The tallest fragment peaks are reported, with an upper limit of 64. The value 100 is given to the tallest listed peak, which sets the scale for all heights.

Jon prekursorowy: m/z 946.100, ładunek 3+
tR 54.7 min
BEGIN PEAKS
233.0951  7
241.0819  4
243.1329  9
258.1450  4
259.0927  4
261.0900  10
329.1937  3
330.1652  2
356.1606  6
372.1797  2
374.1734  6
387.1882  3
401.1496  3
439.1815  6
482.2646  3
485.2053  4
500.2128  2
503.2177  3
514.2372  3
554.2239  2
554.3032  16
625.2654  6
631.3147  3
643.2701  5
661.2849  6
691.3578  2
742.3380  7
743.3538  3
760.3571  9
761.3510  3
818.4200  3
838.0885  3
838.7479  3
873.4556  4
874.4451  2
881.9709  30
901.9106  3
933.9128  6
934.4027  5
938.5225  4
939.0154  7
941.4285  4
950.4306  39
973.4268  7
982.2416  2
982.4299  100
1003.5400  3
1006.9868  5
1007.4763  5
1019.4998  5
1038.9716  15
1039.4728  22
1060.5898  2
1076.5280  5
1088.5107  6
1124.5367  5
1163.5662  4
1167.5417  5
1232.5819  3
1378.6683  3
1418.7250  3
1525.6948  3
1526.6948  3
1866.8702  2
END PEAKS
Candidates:
1) EMLESAVLPPEDM[Oxidation]SQSGPSGSHPQGPR 99%
Calculated mass: 2835.2804 Da; Backbone bonds with an ion: 15 of 26; From protein: Ribosomal RNA processing protein 1 homolog B (RRP1B, Q14684); Location: 485-511; Protein's organism: Homo sapiens
Assigned peaks: a2 233.10, LE internal 243.13, SAV internal 258.15, b2 261.09, y3 329.19, LES internal 330.17, b3-H2O 356.16, b3 374.17, ESAV internal 387.19, PPED internal 439.18, b4-H2O 485.21, b4 503.22, y5 554.30, b6-H2O 643.27, b6 661.28, y6 691.36, b7-H2O 742.34, b7 760.36, b8 873.46, y18-CH4SO^2 901.91, y18^2 933.91, y19-CH4SO^2 950.43, y19-H2O^2 973.43, y19^2 982.43, y10 1019.50, y20^2 1038.97, y20^2+i 1039.47, y11 1076.53, y21^2 1088.51, y12 1163.57, y23^2 1167.54, y14 1378.67, y15 1525.69, y15+i 1526.69

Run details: Biological source: Homo sapiens. Sample conditions: method: label-free. Digest: trypsin. Frag. method: HCD.